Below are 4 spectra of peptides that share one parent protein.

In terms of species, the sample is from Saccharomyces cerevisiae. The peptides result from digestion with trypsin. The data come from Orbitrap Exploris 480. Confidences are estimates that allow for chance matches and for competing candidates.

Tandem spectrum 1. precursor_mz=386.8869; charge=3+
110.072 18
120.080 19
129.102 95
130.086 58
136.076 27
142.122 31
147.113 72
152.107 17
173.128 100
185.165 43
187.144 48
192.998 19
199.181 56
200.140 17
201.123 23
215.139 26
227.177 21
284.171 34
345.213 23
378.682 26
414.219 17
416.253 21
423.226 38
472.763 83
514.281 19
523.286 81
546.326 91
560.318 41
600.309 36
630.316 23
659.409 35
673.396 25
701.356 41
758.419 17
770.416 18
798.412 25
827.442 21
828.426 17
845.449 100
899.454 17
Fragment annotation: 147.113: y1 +K | 345.213: y3 +PT | 416.253: y4 +A | 758.419: y7 +ARD | 845.449: y8 +S | 423.226: y8^2 | 472.763: y9^2 +V | 523.286: y10^2 +T | 215.139: b2 +LT | 129.102: y1-H2O | 130.086: y1-NH3 | 827.442: y8-H2O | 828.426: y8-NH3 | 414.219: y8-H2O^2 | 514.281: y10-H2O^2 | 187.144: a2 | 173.128: int. TV-CO | 201.123: int. TV
Proposed peptide: LTVSARDAPTK
Confidence: firm, 99%
Next best: n/a

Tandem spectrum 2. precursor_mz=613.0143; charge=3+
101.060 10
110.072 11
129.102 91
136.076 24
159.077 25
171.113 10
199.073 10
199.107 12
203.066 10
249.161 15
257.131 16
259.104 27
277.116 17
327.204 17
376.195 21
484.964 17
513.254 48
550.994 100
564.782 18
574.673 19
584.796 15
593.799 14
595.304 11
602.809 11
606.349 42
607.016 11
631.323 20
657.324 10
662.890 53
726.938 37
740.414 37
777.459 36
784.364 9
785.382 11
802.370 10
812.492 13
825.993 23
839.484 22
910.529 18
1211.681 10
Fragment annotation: 376.195: y4 | 513.254: y5 +H | 257.131: y5^2 | 740.414: y7 +KV | 839.484: y8 +V | 910.529: y9 +A | 1211.681: y12 +STL | 606.349: y12^2 | 726.938: y14^2 +KI | 777.459: y15^2 +T | 825.993: y16^2 +P | 550.994: y16^3 | 574.673: y17^3 +A | 662.890: b13^2 | 595.304: y6-NH3 | 159.077: a2 | 607.016: parent-H2O^3 | 171.113: int. AV | 199.107: int. PT | 327.204: int. PTK | 110.072: immonium H
Proposed peptide: DAPTKISTLAVKVHGGSR
Confidence: firm, 99%
Next best: n/a

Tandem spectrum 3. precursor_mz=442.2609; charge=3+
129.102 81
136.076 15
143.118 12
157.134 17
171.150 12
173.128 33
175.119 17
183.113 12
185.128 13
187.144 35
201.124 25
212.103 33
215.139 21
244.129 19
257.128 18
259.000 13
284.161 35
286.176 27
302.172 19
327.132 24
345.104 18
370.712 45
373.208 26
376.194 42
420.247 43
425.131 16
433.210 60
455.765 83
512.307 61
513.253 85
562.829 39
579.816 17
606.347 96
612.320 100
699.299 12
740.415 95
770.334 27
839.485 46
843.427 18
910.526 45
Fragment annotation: 175.119: y1 +R | 376.194: y4 +GGS | 513.253: y5 +H | 257.128: y5^2 | 612.320: y6 +V | 740.415: y7 +K | 370.712: y7^2 | 839.485: y8 +V | 420.247: y8^2 | 910.526: y9 +A | 455.765: y9^2 | 512.307: y10^2 +L | 562.829: y11^2 +T | 606.347: y12^2 +S | 201.124: b2 +IS | 302.172: b3 +T | 183.113: b2-H2O | 284.161: b3-H2O | 173.128: a2 | 157.134: int. LA-CO | 185.128: int. LA | 187.144: int. TL-CO | 215.139: int. TL | 286.176: int. TLA | 373.208: int. STLA
Proposed peptide: ISTLAVKVHGGSR
Confidence: firm, 99%
Next best: n/a

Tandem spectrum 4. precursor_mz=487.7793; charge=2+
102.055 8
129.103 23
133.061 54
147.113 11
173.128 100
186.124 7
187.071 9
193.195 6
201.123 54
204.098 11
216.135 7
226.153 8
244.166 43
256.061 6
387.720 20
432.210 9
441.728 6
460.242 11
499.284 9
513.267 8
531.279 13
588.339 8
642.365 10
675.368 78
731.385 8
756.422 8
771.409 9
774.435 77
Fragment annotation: 147.113: y1 +K | 244.166: y2 +P | 460.242: y4 +SE | 588.339: y5 +K | 675.368: y6 +S | 774.435: y7 +V | 387.720: y7^2 | 201.123: b2 +SL | 731.385: b7 | 129.103: y1-H2O | 226.153: y2-H2O | 756.422: y7-H2O | 173.128: a2 | 216.135: int. SK | 432.210: int. SKSE | 102.055: immonium E
Proposed peptide: SLVSKSEPK
Confidence: firm, 99%
Next best: n/a

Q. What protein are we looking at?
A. Cytochrome b-c1 complex subunit 2, mitochondrial (QCR2, P07257).

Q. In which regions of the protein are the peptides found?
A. LTVSARDAPTK (17-27), DAPTKISTLAVKVHGGSR (23-40), ISTLAVKVHGGSR (28-40), SLVSKSEPK (214-222).

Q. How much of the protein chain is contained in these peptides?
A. 33 of 368 residues (9%).